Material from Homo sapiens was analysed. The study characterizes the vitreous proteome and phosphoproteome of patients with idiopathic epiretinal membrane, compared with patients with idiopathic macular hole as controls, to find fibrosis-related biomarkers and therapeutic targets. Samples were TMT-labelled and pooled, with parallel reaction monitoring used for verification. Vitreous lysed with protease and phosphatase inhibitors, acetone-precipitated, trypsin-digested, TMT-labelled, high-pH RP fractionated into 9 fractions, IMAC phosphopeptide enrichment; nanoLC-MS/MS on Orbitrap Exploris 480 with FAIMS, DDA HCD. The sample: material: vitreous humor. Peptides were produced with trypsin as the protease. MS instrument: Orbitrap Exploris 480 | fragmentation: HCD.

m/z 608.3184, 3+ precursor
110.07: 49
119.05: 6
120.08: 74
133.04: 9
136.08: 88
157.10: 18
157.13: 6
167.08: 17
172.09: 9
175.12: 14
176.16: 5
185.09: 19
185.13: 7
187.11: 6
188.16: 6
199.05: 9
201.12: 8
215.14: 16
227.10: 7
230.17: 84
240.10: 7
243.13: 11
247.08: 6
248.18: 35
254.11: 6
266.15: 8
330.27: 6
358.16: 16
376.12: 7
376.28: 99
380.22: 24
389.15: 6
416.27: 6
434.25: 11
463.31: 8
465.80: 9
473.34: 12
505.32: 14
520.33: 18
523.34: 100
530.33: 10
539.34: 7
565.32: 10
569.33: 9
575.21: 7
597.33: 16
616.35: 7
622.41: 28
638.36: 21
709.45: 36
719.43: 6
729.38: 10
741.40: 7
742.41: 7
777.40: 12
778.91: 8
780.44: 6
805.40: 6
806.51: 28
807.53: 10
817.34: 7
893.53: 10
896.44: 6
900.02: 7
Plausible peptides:
  LEDMEQALSPSVFK(tmt), probability 99%
Theoretical neutral mass: 1821.9385 Da
Backbone bonds with an ion: 8 of 13
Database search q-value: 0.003
Protein match: Plasma protease C1 inhibitor (SERPING1, P05155)
Location: 367-380
Species: Homo sapiens
Neutral mass: 1821.933 Da
Fragment ions: [(120.08, "imm F"), (215.14, "a2"), (230.17, "intact tag"), (243.13, "b2"), (358.16, "b3"), (376.12, "internal-EDM"), (376.28, "y1"), (389.15, "internal-MEQ"), (523.34, "y2"), (530.33, "y8-H2O^2+"), (622.41, "y3"), (709.45, "y4"), (817.34, "b7"), (893.53, "y6")]